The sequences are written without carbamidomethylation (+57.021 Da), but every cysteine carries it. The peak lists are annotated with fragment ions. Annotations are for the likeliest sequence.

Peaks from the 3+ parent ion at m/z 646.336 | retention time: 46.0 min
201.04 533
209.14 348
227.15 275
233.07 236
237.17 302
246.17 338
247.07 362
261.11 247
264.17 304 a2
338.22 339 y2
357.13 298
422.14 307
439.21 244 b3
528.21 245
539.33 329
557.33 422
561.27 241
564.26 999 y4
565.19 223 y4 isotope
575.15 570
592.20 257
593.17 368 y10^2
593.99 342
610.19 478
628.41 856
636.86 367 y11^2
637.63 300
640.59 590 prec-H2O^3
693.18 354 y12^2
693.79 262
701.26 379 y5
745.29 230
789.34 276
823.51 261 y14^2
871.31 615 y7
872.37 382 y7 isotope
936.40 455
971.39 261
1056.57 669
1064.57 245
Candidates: {"QYFLLSSQVGLHPEYR": "99%"}
Mods: none
Elemental formula: C90H133N23O25
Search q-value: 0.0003
Source protein: Exostosin-2 (EXT2, Q93063)
Location: 251-266
Measured neutral mass: 1935.986 Da
Order taken from the database: Q1-Y2, S7-V9, G10-L11, P13-E14, Y15-R16

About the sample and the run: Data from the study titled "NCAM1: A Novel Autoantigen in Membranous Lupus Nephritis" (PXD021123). Sample from Homo sapiens. Enzymatic digestion was performed using trypsin. Which instrument? Orbitrap Fusion Lumos. Fragment tolerance: 0.5 m/z.